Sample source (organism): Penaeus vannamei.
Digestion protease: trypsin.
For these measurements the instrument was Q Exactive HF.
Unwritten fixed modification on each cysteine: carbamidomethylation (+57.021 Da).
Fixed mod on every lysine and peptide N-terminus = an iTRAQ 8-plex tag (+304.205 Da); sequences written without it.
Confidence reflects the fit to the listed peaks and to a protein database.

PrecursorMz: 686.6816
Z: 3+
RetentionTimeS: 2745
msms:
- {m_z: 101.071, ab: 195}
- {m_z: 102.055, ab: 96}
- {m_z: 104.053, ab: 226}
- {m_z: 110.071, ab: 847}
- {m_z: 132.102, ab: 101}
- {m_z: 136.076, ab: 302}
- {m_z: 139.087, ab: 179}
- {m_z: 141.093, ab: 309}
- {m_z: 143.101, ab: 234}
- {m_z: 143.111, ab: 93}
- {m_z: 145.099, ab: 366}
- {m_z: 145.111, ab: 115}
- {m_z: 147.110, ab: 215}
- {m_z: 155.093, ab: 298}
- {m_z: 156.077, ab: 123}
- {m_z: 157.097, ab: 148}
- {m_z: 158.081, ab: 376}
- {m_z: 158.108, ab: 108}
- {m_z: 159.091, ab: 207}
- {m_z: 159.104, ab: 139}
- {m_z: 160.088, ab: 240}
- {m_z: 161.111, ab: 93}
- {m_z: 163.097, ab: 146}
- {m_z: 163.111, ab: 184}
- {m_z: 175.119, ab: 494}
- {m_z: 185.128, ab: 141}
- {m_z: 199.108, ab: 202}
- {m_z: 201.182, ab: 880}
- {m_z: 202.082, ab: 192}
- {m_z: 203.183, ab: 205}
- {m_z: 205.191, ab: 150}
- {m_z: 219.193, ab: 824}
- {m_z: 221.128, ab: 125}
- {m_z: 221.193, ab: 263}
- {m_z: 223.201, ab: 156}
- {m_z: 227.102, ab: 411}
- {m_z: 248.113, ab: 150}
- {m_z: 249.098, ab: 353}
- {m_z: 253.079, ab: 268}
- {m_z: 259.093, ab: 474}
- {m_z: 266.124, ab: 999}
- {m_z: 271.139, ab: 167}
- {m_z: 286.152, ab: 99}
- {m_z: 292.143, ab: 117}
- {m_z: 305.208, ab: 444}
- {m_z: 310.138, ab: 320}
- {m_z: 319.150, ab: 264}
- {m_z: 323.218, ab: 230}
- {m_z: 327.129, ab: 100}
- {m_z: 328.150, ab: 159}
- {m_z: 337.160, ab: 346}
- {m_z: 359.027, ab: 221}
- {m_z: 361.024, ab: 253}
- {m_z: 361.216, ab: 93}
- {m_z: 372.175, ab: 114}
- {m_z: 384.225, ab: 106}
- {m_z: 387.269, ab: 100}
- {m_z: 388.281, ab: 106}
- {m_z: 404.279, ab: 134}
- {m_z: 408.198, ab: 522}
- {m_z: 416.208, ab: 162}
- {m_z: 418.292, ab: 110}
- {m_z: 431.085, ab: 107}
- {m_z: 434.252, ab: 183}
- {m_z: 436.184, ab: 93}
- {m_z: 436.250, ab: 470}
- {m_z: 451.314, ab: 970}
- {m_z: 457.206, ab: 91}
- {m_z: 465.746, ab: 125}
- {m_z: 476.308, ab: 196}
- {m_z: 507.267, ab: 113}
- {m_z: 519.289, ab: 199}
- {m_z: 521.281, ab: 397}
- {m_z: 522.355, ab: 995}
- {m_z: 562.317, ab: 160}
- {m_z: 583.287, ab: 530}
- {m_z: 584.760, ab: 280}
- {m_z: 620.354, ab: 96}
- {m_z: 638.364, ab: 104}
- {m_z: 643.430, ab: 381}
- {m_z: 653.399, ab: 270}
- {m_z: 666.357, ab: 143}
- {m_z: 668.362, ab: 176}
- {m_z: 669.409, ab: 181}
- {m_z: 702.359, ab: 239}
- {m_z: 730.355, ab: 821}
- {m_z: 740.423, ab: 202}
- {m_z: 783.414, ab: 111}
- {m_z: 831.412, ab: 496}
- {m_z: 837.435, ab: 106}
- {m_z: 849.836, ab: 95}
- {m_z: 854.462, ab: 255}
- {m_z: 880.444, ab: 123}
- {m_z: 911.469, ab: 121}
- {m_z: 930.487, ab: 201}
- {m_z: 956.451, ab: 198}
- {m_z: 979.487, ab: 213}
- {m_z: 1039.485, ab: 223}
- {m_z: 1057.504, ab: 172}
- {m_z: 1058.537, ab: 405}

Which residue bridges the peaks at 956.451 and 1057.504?
The match is threonine (T): gap 101.053, residue mass 101.048.

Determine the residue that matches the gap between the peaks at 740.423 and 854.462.
The step is 114.039; asparagine (N) has residue mass 114.043 and matches it.

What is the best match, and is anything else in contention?
MM[+15.9949]FPETFNSMAK
Confidence: 0.98

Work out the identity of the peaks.
E immonium at 102.06, M immonium at 104.05, int. PET-H2O at 310.14, int. PET at 328.15, b1 at 436.25, y1 at 451.31, b2-CH4SO at 519.29, y2 at 522.36, b2 at 583.29, y3 at 653.40, b3-CH4SO at 666.36, a3 at 702.36, b3 at 730.36, y4 at 740.42, y5-NH3 at 837.44, y5 at 854.46, b5 at 956.45, b6-H2O at 1039.49, b6 at 1057.50

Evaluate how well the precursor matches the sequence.
Calculation gives m/z 686.6821, hence an error of -0.8 ppm.

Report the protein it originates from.
Peptidase M28 domain-containing protein (C7M84_012066, A0A423SZU1), residues 223 to 234.

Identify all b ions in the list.
b1, b2, b3, b5 and b6.